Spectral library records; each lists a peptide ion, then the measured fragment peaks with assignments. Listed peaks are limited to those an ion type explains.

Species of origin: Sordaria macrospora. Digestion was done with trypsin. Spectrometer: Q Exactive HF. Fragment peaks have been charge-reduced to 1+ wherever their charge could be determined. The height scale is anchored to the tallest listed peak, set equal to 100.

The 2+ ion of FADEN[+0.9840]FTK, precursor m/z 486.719
74.061	3	imm. T
84.045	7	imm. E-H2O
84.082	9	imm. K-NH3
88.040	4	imm. D
102.056	4	imm. E
120.081	100	imm. F
129.103	16	y1-H2O+
130.087	6	y1-NH3+
147.113	16	y1+
191.118	30	a2+
219.113	9	b2+
248.161	11	y2+
395.229	14	y3+
510.257	8	y4+
639.299	7	y5+
754.327	11	y6+
825.367	9	y7+
Posterior probability: 0.99